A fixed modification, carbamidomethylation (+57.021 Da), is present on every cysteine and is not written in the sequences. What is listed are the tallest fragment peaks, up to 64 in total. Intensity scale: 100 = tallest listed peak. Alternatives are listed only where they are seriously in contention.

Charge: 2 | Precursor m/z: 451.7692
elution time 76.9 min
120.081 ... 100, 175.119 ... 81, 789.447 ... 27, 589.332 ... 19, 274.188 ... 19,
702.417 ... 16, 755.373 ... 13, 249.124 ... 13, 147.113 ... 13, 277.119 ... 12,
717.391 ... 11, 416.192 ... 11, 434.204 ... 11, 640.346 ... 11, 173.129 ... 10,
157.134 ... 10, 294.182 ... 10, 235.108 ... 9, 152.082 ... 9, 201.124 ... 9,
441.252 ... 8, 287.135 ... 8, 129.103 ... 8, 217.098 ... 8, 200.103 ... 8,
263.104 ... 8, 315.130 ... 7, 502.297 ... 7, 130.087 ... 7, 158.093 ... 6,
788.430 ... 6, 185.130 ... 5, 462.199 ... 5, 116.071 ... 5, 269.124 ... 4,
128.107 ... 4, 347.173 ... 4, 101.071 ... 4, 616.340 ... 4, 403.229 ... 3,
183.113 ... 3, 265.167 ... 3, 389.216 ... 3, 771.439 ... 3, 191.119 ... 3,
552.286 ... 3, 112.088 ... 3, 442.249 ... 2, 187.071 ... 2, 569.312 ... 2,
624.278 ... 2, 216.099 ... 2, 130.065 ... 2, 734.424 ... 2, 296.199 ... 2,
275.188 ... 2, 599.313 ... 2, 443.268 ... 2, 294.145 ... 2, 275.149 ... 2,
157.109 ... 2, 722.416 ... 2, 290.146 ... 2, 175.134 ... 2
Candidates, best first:
- ISLSVLDR | 99%
PTMs: none
Matched intensity: 33%
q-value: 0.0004
Order taken from the database: none
Ions assigned:
120.081 ... 100 <none>, 175.119 ... 81 <y1>, 789.447 ... 27 <y7>, 589.332 ... 19 <y5>, 274.188 ... 19 <none>,
702.417 ... 16 <y6>, 755.373 ... 13 <none>, 249.124 ... 13 <none>, 147.113 ... 13 <none>, 277.119 ... 12 <none>,
717.391 ... 11 <none>, 416.192 ... 11 <none>, 434.204 ... 11 <none>, 640.346 ... 11 <none>, 173.129 ... 10 <a2>,
157.134 ... 10 <none>, 294.182 ... 10 <none>, 235.108 ... 9 <none>, 152.082 ... 9 <none>, 201.124 ... 9 <b2>,
441.252 ... 8 <none>, 287.135 ... 8 <none>, 129.103 ... 8 <none>, 217.098 ... 8 <none>, 200.103 ... 8 <none>,
263.104 ... 8 <none>, 315.130 ... 7 <none>, 502.297 ... 7 <y4>, 130.087 ... 7 <none>, 158.093 ... 6 <y1-NH3>,
788.430 ... 6 <none>, 185.130 ... 5 <none>, 462.199 ... 5 <none>, 116.071 ... 5 <none>, 269.124 ... 4 <none>,
128.107 ... 4 <none>, 347.173 ... 4 <none>, 101.071 ... 4 <none>, 616.340 ... 4 <none>, 403.229 ... 3 <y3>,
183.113 ... 3 <b2-H2O>, 265.167 ... 3 <none>, 389.216 ... 3 <none>, 771.439 ... 3 <y7-H2O>, 191.119 ... 3 <none>,
552.286 ... 3 <none>, 112.088 ... 3 <immonium R-NH3>, 442.249 ... 2 <none>, 187.071 ... 2 <none>, 569.312 ... 2 <none>,
624.278 ... 2 <none>, 216.099 ... 2 <none>, 130.065 ... 2 <none>, 734.424 ... 2 <none>, 296.199 ... 2 <b3-H2O>,
275.188 ... 2 <none>, 599.313 ... 2 <none>, 443.268 ... 2 <none>, 294.145 ... 2 <none>, 275.149 ... 2 <none>,
157.109 ... 2 <y1-H2O>, 722.416 ... 2 <none>, 290.146 ... 2 <y2>, 175.134 ... 2 <none>
Likely also present: FDAQFFK (2+), giving 147.113 y1 | 263.104 b2 | 294.182 y2 | 441.252 y3 | 462.199 b4 | 569.312 y4 | 640.346 y5 | 755.373 y6

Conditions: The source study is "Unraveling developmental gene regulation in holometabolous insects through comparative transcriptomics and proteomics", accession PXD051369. Sampled organism(s): Bombyx mori. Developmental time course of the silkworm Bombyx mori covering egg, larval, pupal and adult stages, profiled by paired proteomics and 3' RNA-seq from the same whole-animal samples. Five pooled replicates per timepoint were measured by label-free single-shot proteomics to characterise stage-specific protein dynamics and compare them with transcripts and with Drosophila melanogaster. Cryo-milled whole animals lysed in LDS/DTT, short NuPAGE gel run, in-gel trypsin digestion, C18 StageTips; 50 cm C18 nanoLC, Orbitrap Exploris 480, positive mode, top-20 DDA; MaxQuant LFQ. Sample conditions: material: whole animal; time: pupa, day 3 post-pupation; stage: pupa. The protease used was trypsin. These are HCD spectra acquired on Orbitrap Exploris 480.